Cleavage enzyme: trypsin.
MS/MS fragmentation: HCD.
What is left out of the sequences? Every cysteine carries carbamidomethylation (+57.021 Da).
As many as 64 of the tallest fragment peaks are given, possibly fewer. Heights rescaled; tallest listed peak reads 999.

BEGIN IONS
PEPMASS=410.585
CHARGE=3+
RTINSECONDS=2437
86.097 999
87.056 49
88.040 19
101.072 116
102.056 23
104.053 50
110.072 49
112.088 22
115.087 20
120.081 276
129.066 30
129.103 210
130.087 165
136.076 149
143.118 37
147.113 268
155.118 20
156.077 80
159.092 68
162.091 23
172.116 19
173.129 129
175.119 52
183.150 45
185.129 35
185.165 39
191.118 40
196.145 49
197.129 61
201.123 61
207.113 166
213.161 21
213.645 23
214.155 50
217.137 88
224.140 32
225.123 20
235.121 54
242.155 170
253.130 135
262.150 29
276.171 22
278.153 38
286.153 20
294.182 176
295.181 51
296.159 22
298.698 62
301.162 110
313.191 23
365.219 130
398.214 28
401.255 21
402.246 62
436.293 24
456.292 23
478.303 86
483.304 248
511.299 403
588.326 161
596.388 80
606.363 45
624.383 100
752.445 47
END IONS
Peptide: GSRPIIQIAFK (99%)
Calculated monoisotopic mass: 1228.7292 Da; Matched intensity: 60%; Backbone bonds with an ion: 8 of 10
Assigned peaks: y1 (147.113); y2 (294.182); y3 (365.219); y4 (478.303); y5 (606.363); b3 (301.162); b4 (398.214); b5 (511.299); b6 (624.383); b7 (752.445); y1-H2O (129.103); y1-NH3 (130.087); y2-H2O (276.171); a5 (483.304); a6 (596.388); int(IA) (185.129); imm(L/I) (86.097); imm(Q) (101.072); imm(R-NH3) (112.088); imm(F) (120.081)